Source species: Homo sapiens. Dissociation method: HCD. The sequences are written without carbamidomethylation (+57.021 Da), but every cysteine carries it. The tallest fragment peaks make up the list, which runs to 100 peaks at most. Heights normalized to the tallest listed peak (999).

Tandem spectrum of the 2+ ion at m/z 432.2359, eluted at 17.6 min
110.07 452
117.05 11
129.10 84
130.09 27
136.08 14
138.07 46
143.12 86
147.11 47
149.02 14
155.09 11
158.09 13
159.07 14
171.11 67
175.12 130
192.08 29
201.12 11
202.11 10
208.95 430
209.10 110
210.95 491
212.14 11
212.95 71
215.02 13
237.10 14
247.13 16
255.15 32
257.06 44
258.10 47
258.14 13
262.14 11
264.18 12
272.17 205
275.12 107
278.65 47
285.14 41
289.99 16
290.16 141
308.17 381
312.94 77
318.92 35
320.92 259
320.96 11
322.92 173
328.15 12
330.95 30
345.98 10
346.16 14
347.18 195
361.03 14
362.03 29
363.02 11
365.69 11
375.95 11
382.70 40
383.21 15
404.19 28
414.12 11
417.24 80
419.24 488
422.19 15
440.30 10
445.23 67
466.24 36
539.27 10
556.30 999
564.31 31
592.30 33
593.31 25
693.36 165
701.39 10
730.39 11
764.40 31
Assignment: VAHHFPR (99%)
Mods: none
Matched intensity: 63%
Cleavages seen: 6 of 6
Protein: Chondroitin sulfate glucuronyltransferase (CHPF2, Q9P2E5)
Location: 124-130
Fragment assignments:
y1	175.12
y2	272.17
y3	419.24
y4	556.30
y4 2+	278.65
y5	693.36
y5 2+	347.18
y6	764.40
y6 2+	382.70
b2	171.11
b3	308.17
b4	445.23
b5	592.30
y1-NH3	158.09
y2-NH3	255.15
y4-NH3	539.27
b3-H2O	290.16
a2	143.12
a4	417.24
a5	564.31
internal AH	209.10
internal HH-CO	247.13
internal HH	275.12
internal HF	285.14
internal AHH	346.16
internal HHF	422.19
H immonium	110.07